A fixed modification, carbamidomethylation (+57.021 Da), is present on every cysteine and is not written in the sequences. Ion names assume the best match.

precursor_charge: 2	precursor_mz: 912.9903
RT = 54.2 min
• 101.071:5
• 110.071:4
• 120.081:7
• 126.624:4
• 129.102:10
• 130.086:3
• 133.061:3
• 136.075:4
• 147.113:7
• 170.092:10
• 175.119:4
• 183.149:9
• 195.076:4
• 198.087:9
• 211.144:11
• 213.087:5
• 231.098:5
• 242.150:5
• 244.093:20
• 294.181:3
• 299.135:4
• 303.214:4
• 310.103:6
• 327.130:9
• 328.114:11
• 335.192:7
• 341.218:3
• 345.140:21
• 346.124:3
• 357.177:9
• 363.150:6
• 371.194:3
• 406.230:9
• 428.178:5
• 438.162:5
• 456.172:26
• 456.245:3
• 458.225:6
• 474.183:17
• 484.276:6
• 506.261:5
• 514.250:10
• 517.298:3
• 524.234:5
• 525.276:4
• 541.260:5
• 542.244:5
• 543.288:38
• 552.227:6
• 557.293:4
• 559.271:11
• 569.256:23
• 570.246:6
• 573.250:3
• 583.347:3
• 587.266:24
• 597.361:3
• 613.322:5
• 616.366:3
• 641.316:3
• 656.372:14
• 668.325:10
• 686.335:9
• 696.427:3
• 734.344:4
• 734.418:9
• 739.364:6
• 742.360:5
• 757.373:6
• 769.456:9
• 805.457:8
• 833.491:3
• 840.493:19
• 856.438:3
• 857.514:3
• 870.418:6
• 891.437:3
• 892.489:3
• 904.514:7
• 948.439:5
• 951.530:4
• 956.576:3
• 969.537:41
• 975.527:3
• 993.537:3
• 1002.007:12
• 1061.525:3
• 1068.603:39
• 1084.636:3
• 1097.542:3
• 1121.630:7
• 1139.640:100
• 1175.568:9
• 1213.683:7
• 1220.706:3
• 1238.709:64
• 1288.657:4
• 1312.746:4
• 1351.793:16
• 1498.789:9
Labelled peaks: 101.071 Imm-Q | 110.071 Imm-H | 129.102 y1-H2O | 130.086 y1-NH3 | 147.113 y1 | 213.087 b2-H2O | 231.098 b2 | 242.150 int. QL | 244.093 int. DQ | 327.130 int. TDQ-H2O | 328.114 b3-H2O | 335.192 y3 | 341.218 int. QLV | 345.140 int. TDQ | 346.124 b3 | 357.177 int. DQL | 371.194 int. AVEA | 406.230 y4 | 456.172 b4-H2O | 456.245 int. DQLV | 458.225 int. TDQL | 474.183 b4 | 525.276 y5-H2O | 543.288 y5 | 559.271 a5 | 569.256 b5-H2O | 570.246 b5-NH3 | 587.266 b5 | 656.372 y6 | 668.325 b6-H2O | 686.335 b6 | 739.364 b7-H2O | 757.373 b7 | 769.456 y7 | 840.493 y8 | 856.438 b8 | 951.530 y9-H2O | 969.537 y9 | 1068.603 y10 | 1121.630 y11-H2O | 1139.640 y11 | 1220.706 y12-H2O | 1238.709 y12 | 1351.793 y13
Candidate peptides:
1. ETDQLVAVEALIHASTK: confident, 99%
Mods: none | Calculated monoisotopic mass: 1823.9629 Da | Share of listed intensity explained: 69% | Bonds covered: 14 of 16 | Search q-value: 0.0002 | Taxon: Homo sapiens

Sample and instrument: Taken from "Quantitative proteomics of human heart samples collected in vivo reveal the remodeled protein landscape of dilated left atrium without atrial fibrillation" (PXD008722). Origin (species): Homo sapiens. Sample details: material: right atrium biopsy; clinical group: mitral valve regurgitation; fraction: 9. Digestion was done with trypsin. Spectra were acquired by HCD fragmentation; the instrument was Q Exactive.